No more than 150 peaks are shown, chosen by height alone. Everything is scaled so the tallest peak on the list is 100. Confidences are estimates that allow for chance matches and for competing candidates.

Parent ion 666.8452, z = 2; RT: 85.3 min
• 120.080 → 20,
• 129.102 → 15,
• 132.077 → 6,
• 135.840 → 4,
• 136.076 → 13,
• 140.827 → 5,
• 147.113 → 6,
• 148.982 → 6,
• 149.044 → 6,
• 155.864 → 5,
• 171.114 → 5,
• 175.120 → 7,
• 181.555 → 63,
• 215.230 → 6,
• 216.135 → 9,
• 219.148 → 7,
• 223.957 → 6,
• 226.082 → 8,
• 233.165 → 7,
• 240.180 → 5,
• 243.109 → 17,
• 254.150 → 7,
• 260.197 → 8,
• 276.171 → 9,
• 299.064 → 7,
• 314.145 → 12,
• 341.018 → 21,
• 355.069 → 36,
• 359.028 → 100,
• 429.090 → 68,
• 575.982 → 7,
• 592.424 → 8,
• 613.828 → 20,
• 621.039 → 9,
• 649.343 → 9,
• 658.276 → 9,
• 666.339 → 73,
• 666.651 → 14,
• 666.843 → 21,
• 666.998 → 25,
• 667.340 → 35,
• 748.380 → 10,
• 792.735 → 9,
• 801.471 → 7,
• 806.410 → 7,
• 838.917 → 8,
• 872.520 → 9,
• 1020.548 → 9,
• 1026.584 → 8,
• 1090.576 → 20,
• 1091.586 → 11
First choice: NQAM[+15.9949]ALVEEALK
Assignment confidence: high, 90%
Formula: C56H97N15O20S; Theoretical neutral mass: 1331.6755 Da; Error: +0.3 ppm; Explained intensity: 17%; Backbone bonds with an ion: 6 of 11; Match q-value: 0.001; Species: Mus musculus; Observed mass: 1331.676 Da; Residues the ladder does not order: N1-Q2, L6-A10
Fragment matches: 129.102 [y_1-H2O] | 147.113 [y_1] | 226.082 [b_2-NH3] | 243.109 [b_2] | 260.197 [y_2] | 314.145 [b_3] | 666.843 [prec++] | 801.471 [y_7] | 872.520 [y_8] | 1026.584 [y_10-CH4SO] | 1090.576 [y_10] | 1091.586 [y_10 iso1]

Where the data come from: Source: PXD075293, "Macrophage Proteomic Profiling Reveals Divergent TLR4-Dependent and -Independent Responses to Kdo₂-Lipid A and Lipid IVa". Sampled organism(s): Mus musculus. Conditions of this sample: strain: immortalized bone-marrow-derived macrophages (iBMDM); material: cells; genotype: wild type; treatment: Pam3CSK4 priming then transfected Kdo2-lipid A (double stimulation); time: 6 h priming then 24 h transfection. Digest: trypsin. MS instrument: LTQ Orbitrap Elite | fragmentation: HCD.